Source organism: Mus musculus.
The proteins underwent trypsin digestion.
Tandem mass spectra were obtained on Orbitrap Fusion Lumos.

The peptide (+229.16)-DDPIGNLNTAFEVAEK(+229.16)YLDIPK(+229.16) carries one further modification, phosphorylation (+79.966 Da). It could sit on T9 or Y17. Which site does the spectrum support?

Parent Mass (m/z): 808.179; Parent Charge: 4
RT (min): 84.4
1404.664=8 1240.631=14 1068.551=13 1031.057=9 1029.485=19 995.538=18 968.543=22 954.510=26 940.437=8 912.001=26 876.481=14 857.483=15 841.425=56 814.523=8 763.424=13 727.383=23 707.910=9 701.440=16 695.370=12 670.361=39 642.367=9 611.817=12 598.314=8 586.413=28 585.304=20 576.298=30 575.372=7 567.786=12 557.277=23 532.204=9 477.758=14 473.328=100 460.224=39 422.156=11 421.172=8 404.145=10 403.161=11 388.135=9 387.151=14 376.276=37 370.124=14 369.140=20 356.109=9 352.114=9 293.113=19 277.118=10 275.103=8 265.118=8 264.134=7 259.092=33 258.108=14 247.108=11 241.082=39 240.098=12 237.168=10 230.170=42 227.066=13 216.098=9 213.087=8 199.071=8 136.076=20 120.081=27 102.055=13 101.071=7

A modification at Y17 accounts for y10++ at 857.483, y12++ at 995.538 and b10 at 1240.631, whereas one at T9 does not. Y17 carries the modification: (+229.16)-DDPIGNLNTAFEVAEK(+229.16)Y(+79.97)LDIPK(+229.16).

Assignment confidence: 99%
Fragment matches: imm. E (102.06) | imm. F (120.08) | imm. Y (136.08) | DP internal (213.09) | NT internal (216.10) | tag ion (230.17) | y2++ (237.17) | FE internal (277.12) | y1 (376.28) | b2 (460.22) | y2 (473.33) | b3 (557.28) | y3 (586.41) | a4 (642.37) | b4 (670.36) | y4 (701.44) | y7++ (707.91) | b5 (727.38) | y8-H2O++ (763.42) | y5 (814.52) | b6 (841.43) | y10++ (857.48) | b7 (954.51) | y12++ (995.54) | y13++ (1031.06) | b8 (1068.55) | b10 (1240.63)